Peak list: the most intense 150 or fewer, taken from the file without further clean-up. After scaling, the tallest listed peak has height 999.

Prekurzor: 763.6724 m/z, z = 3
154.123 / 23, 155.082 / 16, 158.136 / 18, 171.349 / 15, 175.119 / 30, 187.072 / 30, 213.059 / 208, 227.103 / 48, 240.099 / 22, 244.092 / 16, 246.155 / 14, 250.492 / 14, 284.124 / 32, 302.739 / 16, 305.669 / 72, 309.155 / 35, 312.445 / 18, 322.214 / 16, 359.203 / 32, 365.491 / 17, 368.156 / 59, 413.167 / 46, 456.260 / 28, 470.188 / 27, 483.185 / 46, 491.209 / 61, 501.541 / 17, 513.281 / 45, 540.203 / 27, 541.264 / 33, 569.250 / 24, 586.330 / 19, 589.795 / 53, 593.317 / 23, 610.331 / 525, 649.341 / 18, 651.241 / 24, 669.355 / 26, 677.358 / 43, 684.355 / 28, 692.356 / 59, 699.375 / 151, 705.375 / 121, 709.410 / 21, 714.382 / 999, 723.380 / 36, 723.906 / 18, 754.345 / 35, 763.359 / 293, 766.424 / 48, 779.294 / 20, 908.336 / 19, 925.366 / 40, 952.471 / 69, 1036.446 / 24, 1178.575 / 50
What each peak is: y1 +R at 175.119, y3 +SP at 359.203, y4 +P at 456.260, y5 +G at 513.281, y6 +P at 610.331, y6^2 at 305.669, y7 +V at 709.410, y8 +G at 766.424, y10 +GE at 952.471, y11^2 +E at 541.264, y12 +P at 1178.575, y12^2 at 589.795, b2 +(pyro)-QQ at 240.099, b3 +Q at 368.156, b4 +D at 483.185, b5 +G at 540.203, b8 +QQE at 925.366, b6-17 at 651.241, b7-17 at 779.294, b8-17 at 908.336, int. GEG at 244.092, int. GEP at 284.124, int. EGEP at 413.167, int. PEGEG at 470.188
Leading candidate: (pyro)-QQQDGQQEGEPEGEGVPGPSPR, very high, 99%
PTMs: cyclisation to pyroglutamate on the N-terminus
Molecular formula: C93H141N29O39
Calculated mass: 2287.9941 Da
Precursor mass error: +0.5 ppm
Bond coverage: 15 of 21
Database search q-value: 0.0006
Protein: U-box domain-containing protein (CHLRE_05g239250v5, A0A2K3DT26)
Position in protein: 313-334
Measured neutral mass: 2287.995 Da

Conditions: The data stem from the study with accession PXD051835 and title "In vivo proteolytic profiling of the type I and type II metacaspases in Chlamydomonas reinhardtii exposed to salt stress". The sample under study is from Chlamydomonas reinhardtii. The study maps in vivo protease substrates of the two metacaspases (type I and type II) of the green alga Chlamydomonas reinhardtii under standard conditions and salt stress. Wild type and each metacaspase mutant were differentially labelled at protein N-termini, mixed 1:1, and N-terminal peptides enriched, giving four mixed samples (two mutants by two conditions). Proteolytic enzyme: trypsin. Measurements were performed with Q Exactive HF as the instrument.